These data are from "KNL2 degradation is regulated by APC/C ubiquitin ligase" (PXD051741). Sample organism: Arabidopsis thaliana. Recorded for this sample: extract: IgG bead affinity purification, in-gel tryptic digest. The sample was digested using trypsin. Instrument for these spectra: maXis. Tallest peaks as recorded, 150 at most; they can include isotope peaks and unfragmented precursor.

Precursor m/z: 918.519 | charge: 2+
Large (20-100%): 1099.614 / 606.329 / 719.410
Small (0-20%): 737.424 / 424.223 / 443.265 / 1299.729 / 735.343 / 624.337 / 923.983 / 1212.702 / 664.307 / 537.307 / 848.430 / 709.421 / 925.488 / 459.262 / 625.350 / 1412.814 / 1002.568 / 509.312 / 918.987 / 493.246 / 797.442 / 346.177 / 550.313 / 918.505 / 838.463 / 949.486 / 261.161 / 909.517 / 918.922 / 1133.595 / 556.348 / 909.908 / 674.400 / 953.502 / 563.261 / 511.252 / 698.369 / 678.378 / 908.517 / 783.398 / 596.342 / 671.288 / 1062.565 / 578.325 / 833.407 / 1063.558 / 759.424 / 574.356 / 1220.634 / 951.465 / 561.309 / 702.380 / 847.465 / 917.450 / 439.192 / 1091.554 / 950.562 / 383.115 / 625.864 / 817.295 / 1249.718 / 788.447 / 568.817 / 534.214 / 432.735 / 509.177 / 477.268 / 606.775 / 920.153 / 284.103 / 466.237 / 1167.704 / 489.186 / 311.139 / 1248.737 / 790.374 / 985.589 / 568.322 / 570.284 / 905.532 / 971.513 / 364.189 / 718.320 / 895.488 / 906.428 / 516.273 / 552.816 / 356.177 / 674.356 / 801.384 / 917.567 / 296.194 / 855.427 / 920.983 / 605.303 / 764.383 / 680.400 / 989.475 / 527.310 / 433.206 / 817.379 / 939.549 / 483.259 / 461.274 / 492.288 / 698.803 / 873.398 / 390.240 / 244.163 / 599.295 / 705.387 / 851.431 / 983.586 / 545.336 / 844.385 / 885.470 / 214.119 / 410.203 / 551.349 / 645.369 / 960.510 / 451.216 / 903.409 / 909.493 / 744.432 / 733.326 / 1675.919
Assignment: LFYLSIPPNIFVDAVK (90%)
Formula: C91H138N18O22; Cleavages seen: 7 of 15; Precursor neutral mass: 1835.023 Da
Ion assignments: [(1099.614, "y10"), (606.329, "b5-H2O"), (719.410, "b6-H2O"), (737.424, "b6"), (424.223, "b3"), (1299.729, "y12"), (624.337, "b5"), (1212.702, "y11"), (537.307, "b4"), (1412.814, "y13"), (1002.568, "y9"), (509.312, "a4"), (346.177, "internal-YLS-H2O"), (550.313, "y10++"), (261.161, "b2"), (909.517, "precursor-H2O++"), (511.252, "internal-FYLS"), (678.378, "y6"), (596.342, "a5"), (788.447, "y14++"), (477.268, "internal-YLSI"), (311.139, "internal-FY"), (364.189, "internal-YLS"), (433.206, "internal-FVDA")]